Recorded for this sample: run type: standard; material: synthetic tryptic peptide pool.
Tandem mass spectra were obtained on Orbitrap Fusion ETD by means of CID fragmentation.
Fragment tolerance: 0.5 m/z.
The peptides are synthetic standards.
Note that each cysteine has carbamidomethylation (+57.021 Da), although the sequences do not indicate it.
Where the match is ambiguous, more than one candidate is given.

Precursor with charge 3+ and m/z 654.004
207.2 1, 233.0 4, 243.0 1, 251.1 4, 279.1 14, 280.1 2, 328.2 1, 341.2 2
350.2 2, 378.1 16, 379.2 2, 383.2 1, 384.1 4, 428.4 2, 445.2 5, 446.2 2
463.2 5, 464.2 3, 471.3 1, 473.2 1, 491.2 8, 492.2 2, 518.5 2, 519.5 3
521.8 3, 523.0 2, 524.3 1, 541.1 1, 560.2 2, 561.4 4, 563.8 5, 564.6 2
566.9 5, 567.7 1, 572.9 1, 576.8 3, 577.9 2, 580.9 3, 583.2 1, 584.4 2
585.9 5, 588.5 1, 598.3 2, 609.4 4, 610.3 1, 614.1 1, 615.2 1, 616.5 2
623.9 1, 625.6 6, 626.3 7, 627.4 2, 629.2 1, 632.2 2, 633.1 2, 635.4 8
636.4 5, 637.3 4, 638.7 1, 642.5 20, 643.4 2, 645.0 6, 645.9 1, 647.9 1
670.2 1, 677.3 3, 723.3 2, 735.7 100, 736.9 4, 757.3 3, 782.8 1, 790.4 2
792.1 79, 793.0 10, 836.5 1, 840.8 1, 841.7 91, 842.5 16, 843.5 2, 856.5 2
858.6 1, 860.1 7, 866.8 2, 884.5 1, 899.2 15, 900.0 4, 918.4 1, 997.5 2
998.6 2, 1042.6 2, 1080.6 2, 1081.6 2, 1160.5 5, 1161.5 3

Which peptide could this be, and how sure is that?
1) YDVIWIQWVSGHLTDK [0.99]

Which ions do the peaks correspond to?
735.7 y12++
841.7 y14++
792.1 y13++
642.5 y11++
378.1 b3
899.2 y15++
279.1 b2
491.2 b4
585.9 y10++
251.1 a2
677.3 b5
757.3 y7
521.8 y9++
350.2 a3
492.2 b4 M+1

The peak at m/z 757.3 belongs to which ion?
The annotation at m/z 757.3 is y7, which stands for the last 7 residues (SGHLTDK), charge 1+.

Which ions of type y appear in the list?
y7, y9, y10, y11, y12, y13, y14 and y15.